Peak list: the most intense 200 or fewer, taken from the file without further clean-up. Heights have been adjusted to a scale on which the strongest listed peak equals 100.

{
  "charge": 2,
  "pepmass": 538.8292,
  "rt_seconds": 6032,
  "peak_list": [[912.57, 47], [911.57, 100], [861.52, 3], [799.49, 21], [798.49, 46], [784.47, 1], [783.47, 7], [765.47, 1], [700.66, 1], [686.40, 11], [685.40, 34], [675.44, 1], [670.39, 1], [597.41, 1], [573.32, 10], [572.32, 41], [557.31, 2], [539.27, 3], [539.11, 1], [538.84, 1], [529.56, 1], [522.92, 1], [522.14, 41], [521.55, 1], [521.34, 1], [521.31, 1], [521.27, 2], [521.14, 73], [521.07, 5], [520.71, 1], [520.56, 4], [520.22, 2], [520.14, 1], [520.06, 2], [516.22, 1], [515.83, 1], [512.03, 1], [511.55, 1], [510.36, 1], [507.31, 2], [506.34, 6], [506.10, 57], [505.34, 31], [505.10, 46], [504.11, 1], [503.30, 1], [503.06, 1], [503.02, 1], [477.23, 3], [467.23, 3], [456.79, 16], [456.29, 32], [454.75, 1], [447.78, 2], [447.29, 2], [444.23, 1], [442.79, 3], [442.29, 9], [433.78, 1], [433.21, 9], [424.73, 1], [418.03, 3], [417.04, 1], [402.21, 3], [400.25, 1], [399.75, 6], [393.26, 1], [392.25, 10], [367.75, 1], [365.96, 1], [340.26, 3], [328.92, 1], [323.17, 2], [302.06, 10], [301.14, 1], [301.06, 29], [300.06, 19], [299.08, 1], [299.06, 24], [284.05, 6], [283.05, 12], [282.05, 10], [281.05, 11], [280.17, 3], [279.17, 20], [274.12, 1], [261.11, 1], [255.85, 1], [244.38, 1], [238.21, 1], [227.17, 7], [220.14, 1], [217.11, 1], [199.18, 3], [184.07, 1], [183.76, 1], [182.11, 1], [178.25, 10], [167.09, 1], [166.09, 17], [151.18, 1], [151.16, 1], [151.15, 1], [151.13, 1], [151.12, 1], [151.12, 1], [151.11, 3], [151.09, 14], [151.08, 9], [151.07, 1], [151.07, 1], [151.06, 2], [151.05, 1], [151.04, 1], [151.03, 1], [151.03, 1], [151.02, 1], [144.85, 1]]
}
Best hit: KSWGLILLF
Est. probability: 99%
Lower-ranked matches: -
Modified residues: none
Molecular formula: C55H85N11O11
Theoretical neutral mass: 1075.6430 Da
Backbone bonds with an ion: 6 of 8
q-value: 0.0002
Species: Homo sapiens
Neutral mass: 1075.644 Da
Order not fixed by the main ion series: K1-S2, G4-L5
Fragment assignments:
- b8, 911.57
- b8 isotope, 912.57
- b7, 798.49
- b5, 572.32
- b6, 685.40
- b8++, 456.29
- y4, 505.34
- b7 isotope, 799.49
- y2, 279.17
- y1, 166.09
- b8++ isotope, 456.79
- b6 isotope, 686.40
- y3, 392.25
- b5 isotope, 573.32
- internal LI, 227.17
- b7++, 399.75
- y4 isotope, 506.34
- internal LI-CO, 199.18
- internal LIL, 340.26
- y7, 861.52
- b3, 402.21
- y2 isotope, 280.17
- b8-H2O++, 447.29
- b8-H2O++ isotope, 447.78
- y6, 675.44
- internal SWGL, 444.23
- b7++ isotope, 400.25
- y3 isotope, 393.26
- y1 isotope, 167.09
- internal SW, 274.12

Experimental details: Sample species: Homo sapiens. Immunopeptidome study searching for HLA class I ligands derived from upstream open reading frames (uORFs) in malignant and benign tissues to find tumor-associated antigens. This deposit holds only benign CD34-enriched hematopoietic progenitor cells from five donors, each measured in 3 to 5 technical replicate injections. Recorded for this sample: material: CD34-enriched hematopoietic progenitor cells from mobilized blood; clinical group: benign (no hematological malignancy); extract: HLA class I peptides (W6/32 immunoaffinity); method: nano-LC-MS/MS, Orbitrap Fusion Lumos, CID, positive. No digest: the peptides were measured without adding a protease. MS/MS fragmentation: CID.